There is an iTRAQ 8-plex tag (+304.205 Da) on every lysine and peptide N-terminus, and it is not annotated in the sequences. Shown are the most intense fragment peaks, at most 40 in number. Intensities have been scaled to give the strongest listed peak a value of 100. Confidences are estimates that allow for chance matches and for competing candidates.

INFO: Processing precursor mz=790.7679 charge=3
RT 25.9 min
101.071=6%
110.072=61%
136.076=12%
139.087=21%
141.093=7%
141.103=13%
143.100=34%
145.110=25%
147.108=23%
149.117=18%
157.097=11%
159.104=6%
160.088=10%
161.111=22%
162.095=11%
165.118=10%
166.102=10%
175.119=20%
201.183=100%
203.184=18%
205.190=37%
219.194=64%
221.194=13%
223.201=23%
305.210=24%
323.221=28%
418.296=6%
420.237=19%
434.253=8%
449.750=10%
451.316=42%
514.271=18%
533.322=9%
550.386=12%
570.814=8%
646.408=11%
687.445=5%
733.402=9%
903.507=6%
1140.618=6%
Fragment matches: 110.072 [immonium H], 305.210 [cleaved tag], 420.237 [b1], 449.750 [b5^2+], 451.316 [y1], 514.271 [b6^2+], 533.322 [b2], 550.386 [y2], 570.814 [b7^2+], 646.408 [b3], 687.445 [y3], 1140.618 [b7]
Putative IDs:
1. DLLHDELPDLM(ox)AHVK (99%)
Modified residues: oxidation on M11 | Error: -2.3 ppm | Neutral mass: 2369.282 Da

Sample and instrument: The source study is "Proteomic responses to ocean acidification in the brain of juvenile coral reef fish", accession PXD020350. Species of origin: Acanthochromis polyacanthus. Sample conditions: material: whole brain; time: juvenile, 5 weeks old; extract: protein, tryptic peptides, SCX fractionated; mixed channels: control and elevated CO2 (short-term, long-term, inter-generational) for sensitive and tolerant parental phenotypes. Proteins were cut into peptides with trypsin. Mass spectrometer used: Q Exactive HF.